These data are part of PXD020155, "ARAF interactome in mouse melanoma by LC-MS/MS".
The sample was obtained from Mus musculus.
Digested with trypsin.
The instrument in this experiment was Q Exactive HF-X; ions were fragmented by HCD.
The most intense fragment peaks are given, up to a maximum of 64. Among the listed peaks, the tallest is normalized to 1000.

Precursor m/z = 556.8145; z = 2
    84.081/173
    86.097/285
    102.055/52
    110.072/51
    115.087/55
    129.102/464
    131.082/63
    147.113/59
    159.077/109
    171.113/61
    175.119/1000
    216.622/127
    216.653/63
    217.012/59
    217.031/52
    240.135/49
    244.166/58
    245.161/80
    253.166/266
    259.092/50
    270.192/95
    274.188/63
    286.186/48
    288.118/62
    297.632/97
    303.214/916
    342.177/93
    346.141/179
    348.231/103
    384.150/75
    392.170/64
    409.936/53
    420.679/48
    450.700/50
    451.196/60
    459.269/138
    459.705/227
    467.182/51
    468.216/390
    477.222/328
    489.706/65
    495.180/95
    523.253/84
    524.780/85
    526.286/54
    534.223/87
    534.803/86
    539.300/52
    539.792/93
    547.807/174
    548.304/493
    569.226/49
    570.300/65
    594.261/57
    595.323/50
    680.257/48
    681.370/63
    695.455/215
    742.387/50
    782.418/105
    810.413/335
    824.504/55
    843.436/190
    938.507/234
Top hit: LRTFYEKR (99%)
Mods: none | Monoisotopic mass: 1111.6138 Da | Matched intensity: 49% | Cleavages seen: 6 of 7 | Species: Mus musculus | Residues the ladder does not order: L1-R2
Peak identities:
175.12: y1
303.21: y2
595.32: y4
742.39: y5
843.44: y6
270.19: b2
681.37: b5
810.41: b6
938.51: b7
286.19: y2-NH3
253.17: b2-NH3
782.42: a6
547.81: precursor-H2O++
548.30: precursor-NH3++
84.08: immonium K-NH3
86.10: immonium L/I
102.06: immonium E